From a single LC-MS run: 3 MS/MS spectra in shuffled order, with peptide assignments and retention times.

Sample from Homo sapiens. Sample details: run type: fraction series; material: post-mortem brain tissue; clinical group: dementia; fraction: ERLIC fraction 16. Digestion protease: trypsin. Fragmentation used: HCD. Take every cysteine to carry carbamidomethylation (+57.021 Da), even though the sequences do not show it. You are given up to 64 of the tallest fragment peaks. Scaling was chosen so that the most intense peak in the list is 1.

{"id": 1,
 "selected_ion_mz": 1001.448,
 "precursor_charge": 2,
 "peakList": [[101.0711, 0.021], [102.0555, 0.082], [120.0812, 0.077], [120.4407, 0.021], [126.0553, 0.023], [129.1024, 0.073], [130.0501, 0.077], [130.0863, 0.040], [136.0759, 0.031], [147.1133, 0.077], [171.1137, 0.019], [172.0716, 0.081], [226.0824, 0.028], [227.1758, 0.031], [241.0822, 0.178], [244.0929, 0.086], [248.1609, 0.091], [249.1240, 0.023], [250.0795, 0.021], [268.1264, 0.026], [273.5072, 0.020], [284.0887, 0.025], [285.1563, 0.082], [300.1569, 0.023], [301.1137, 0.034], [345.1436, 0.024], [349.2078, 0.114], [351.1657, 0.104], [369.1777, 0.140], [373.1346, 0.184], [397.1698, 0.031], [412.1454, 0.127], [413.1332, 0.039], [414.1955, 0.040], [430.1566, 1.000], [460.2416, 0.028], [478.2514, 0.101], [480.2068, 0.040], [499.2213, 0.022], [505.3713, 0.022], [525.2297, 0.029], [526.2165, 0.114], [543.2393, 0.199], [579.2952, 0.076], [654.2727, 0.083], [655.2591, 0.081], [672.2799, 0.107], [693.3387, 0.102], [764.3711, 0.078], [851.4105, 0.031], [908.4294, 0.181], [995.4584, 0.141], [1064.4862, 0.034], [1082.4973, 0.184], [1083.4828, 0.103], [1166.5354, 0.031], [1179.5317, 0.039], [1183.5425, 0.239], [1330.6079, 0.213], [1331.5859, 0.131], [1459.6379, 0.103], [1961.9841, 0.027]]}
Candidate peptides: {"(ac)-SENGLEFTSSGSANTETTK": 0.99}
Interpreted peaks: 430.16 (b4) | 1183.54 (y12) | 1330.61 (y13) | 543.24 (b5) | 373.13 (b3) | 1082.50 (y11) | 908.43 (y9) | 241.08 (b2-H2O) | 995.46 (y10) | 412.15 (b4-H2O) | 349.21 (y3) | 526.22 (b5-NH3) | 672.28 (b6) | 1459.64 (y14) | 693.34 (y6) | 478.25 (y4) | 248.16 (y2) | 244.09 (internal EN) | 654.27 (b6-H2O) | 102.06 (a1) | 285.16 (internal NGL) | 655.26 (b6-NH3) | 172.07 (internal NG) | 764.37 (y7) | 130.05 (b1) | 120.08 (imm. F) | 147.11 (y1) | 579.30 (y5) | 129.10 (y1-H2O) | 414.20 (internal ENGL) | 130.09 (y1-NH3) | 413.13 (b4-NH3) | 1064.49 (y11-H2O) | 301.11 (internal ENG) | 851.41 (y8) | 1166.54 (y12-NH3) | 525.23 (b5-H2O) | 226.08 (internal EN-H2O) | 460.24 (y4-H2O) | 345.14 (a3) | 249.12 (internal FT) | 300.16 (internal GLE) | 171.11 (internal GL)
Recorded at 24.0 min

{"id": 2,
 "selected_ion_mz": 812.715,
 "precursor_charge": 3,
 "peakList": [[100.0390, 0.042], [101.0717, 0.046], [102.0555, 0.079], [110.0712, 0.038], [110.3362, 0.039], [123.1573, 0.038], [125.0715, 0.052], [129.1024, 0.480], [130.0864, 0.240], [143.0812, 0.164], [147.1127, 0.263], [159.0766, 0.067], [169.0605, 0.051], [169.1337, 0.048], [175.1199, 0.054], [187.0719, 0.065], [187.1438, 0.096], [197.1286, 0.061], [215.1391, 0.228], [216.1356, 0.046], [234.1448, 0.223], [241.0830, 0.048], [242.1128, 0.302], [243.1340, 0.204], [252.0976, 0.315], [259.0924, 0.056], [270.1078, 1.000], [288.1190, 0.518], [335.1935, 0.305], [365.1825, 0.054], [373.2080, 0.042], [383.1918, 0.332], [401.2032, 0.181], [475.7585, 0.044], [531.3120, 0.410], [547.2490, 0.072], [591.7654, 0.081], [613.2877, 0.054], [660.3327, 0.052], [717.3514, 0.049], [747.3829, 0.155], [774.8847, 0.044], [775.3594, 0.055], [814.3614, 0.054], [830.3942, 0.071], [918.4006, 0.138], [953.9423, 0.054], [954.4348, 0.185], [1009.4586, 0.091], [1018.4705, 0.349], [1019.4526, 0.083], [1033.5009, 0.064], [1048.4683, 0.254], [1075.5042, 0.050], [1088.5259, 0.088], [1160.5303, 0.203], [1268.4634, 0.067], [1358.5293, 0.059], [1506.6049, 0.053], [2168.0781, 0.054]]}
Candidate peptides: {"(ac)-GSTIETEQKEDKGEDSEPVTSK": 0.99}
Interpreted peaks: 270.11 (b3-H2O) | 288.12 (b3) | 129.10 (y1-H2O) | 531.31 (y5) | 1018.47 (y18++) | 383.19 (b4-H2O) | 335.19 (y3) | 147.11 (y1) | 1048.47 (y10) | 130.09 (y1-NH3) | 215.14 (internal TI) | 234.14 (y2) | 243.13 (internal IE) | 1160.53 (y21-NH3++) | 401.20 (b4) | 747.38 (y7) | 187.14 (internal TI-CO) | 1009.46 (y18-H2O++) | 102.06 (imm. E) | 830.39 (y15-NH3++) | 159.08 (a2) | 187.07 (b2) | 197.13 (internal PV) | 953.94 (y17++) | 613.29 (b6-H2O) | 169.06 (b2-H2O) | 169.13 (internal PV-CO) | 216.14 (y2-H2O) | 101.07 (imm. Q) | 774.88 (y14++) | 373.21 (a4) | 100.04 (b1)
Recorded at 12.7 min

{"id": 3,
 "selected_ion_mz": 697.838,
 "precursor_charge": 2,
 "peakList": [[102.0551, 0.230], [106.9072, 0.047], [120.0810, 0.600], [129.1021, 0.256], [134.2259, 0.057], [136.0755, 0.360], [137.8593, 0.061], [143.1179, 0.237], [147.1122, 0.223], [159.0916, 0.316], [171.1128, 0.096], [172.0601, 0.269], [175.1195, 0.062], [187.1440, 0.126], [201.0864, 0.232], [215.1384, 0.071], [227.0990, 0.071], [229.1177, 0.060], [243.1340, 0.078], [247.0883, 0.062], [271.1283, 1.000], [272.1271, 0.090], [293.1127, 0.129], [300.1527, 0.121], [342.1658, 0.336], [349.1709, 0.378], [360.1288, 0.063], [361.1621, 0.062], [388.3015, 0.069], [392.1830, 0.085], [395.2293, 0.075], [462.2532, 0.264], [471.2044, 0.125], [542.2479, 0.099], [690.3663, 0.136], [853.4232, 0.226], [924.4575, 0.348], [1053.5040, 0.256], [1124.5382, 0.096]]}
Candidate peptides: {"(ac)-EVAEAYEVLSDK": 0.99}
Interpreted peaks: 271.13 (b2) | 349.17 (y3) | 136.08 (imm. Y) | 924.46 (y8) | 342.17 (b3) | 172.06 (b1) | 462.25 (y4) | 129.10 (y1-H2O) | 1053.50 (y9) | 143.12 (internal VA-CO) | 201.09 (internal AE) | 102.06 (imm. E) | 853.42 (y7) | 147.11 (y1) | 690.37 (y6) | 293.11 (internal YE) | 471.20 (b4) | 300.15 (internal VAE) | 542.25 (b5) | 1124.54 (y10) | 171.11 (internal VA) | 392.18 (internal YEV) | 243.13 (a2) | 229.12 (internal EV)
Recorded at 40.1 min